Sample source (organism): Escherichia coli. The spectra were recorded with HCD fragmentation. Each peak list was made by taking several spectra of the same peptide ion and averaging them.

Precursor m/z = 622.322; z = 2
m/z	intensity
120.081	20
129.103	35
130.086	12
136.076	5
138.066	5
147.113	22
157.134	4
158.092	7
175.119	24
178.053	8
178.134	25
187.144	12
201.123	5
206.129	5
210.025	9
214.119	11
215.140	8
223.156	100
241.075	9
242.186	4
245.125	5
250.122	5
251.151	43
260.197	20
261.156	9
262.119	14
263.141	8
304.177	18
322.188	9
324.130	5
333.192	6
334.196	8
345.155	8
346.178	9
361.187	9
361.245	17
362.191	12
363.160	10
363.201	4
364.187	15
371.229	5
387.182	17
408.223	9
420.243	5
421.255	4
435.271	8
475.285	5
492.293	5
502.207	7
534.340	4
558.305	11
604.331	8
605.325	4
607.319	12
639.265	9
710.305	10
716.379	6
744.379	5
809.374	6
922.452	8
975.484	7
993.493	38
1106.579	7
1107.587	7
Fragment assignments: 147.11 = y1+ +K, 250.12 = y2+ +C, 387.18 = y3+ +H, 502.21 = y4+ +D, 639.27 = y5+ +H, 710.31 = y6+ +A, 809.37 = y7+ +V, 922.45 = y8+ +L, 993.49 = y9+ +A, 1106.58 = y10+ +I, 251.15 = b2+ +HI, 322.19 = b3+ +A, 435.27 = b4+ +L, 534.34 = b5+ +V, 129.10 = y1-H2O+, 130.09 = y1-NH3+, 975.48 = y9-H2O+, 304.18 = b3-H2O+, 223.16 = a2+, 241.08 = internal HC, 324.13 = internal AHD, 421.26 = internal LVAH, 1107.59 = y10+ isotope
Ranking:
* HIALVAHDHCK (99%)
PTMs: none
Bond coverage: 10 of 10
Protein match: Methylglyoxal synthase (mgsA, P0A731)
Species: Escherichia coli
Residues the ladder does not order: none